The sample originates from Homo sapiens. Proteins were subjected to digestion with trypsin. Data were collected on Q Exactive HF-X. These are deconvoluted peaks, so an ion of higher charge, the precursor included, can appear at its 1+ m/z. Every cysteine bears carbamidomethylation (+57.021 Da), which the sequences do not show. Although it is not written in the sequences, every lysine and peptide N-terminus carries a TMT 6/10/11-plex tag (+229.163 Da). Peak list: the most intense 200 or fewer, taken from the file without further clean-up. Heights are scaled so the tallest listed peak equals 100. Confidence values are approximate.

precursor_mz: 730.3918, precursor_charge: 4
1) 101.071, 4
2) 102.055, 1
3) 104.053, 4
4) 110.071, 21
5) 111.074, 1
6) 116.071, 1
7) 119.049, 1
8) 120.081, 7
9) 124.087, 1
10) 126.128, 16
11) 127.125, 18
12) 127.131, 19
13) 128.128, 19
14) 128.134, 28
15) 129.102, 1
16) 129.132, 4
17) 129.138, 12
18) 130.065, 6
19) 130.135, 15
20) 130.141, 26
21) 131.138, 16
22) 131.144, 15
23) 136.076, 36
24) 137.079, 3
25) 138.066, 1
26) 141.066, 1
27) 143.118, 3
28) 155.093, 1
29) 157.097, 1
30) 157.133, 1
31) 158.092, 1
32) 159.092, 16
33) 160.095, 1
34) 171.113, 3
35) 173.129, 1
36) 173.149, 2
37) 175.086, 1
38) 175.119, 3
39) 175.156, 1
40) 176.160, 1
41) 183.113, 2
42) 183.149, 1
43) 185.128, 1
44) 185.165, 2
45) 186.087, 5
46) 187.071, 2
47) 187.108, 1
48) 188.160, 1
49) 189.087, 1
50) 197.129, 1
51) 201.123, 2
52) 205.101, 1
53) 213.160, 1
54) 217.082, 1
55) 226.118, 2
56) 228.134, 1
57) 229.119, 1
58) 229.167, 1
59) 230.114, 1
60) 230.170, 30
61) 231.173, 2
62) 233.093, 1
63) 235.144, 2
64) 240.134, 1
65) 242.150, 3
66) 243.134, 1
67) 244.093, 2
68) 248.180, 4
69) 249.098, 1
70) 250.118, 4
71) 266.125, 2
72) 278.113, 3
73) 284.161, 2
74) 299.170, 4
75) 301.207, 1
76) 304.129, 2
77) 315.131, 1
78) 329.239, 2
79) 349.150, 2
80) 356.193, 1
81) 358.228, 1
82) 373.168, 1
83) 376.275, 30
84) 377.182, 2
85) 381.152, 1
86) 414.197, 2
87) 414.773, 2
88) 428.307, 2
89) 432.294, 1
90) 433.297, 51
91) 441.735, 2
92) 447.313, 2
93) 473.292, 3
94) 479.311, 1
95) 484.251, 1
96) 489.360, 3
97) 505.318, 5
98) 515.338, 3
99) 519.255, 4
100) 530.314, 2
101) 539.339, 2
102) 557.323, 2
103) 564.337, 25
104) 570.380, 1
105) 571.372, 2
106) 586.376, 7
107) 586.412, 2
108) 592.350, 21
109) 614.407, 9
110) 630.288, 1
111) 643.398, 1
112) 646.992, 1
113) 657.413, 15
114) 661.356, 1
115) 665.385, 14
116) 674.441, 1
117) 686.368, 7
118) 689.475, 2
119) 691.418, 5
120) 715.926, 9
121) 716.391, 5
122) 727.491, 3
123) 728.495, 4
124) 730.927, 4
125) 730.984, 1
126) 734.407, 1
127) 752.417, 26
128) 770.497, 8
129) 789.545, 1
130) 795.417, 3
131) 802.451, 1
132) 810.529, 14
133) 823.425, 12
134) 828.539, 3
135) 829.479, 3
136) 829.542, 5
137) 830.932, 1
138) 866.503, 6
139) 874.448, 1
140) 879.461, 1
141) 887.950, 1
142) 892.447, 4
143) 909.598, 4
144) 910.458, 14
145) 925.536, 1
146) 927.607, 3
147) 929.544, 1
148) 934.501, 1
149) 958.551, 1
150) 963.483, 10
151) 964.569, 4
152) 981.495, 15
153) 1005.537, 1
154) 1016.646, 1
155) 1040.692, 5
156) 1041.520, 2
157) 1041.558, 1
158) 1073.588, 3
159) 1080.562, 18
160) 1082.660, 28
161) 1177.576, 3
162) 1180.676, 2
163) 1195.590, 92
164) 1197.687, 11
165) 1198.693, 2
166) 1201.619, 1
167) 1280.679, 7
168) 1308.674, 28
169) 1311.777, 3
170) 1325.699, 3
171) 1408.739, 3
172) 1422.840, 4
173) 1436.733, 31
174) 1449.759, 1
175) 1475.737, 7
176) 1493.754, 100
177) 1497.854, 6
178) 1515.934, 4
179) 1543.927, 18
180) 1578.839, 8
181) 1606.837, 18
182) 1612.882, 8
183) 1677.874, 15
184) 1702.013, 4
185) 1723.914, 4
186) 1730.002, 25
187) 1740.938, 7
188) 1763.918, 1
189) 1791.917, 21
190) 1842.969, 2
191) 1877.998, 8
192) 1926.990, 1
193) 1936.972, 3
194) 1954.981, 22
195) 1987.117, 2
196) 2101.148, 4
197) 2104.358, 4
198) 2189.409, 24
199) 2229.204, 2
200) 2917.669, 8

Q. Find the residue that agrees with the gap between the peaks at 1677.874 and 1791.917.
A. The gap amounts to 114.043; the matching residue is asparagine (N) at residue mass 114.043.

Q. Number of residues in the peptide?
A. It has 23 residues.

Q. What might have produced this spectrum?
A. QQAEHSAVDIQGLANYVISTMGK
Assignment confidence: very high, 99%
Alternative assignments: none in contention

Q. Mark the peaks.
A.
mz,ion
376.275,y1
433.297,y2
564.337,y3
665.385,y4
752.417,y5
964.569,y7
358.228,b1
557.323,b3
686.368,b4
823.425,b5
910.458,b6
981.495,b7
1080.562,b8
1195.590,b9
1308.674,b10
1436.733,b11
1493.754,b12
1606.837,b13
1677.874,b14
1791.917,b15
1954.981,b16
734.407,y5-H2O
892.447,b6-H2O
963.483,b7-H2O
1177.576,b9-H2O
1475.737,b12-H2O
795.417,b13-NH3²⁺
830.932,b14-NH3²⁺
887.950,b15-NH3²⁺
1936.972,b16-H2O
1280.679,a10
1408.739,a11
1578.839,a13
1763.918,a15
1926.990,a16
143.118,int AV-CO
157.133,int LA-CO
158.092,int QG-CO
171.113,int AV
173.129,int IS-CO
183.113,int IS-H2O
185.128,int LA
185.165,int VI-CO
186.087,int QG
189.087,int ST
201.123,int IS
213.160,int VI
229.119,int DI
242.150,int IQ
250.118,int NY-CO
278.113,int NY
299.170,int IQG
349.150,int ANY
356.193,int GLAN
377.182,int NYV
414.197,int DIQG
101.071,immonium Q
102.055,immonium E
104.053,immonium M
110.071,immonium H
136.076,immonium Y
230.170,intact tag
126.128,reporter
127.125,reporter
127.131,reporter
128.128,reporter
128.134,reporter
129.132,reporter
129.138,reporter
130.135,reporter
130.141,reporter
131.138,reporter
131.144,reporter
111.074,immonium H iso1
137.079,immonium Y iso1
231.173,intact tag iso1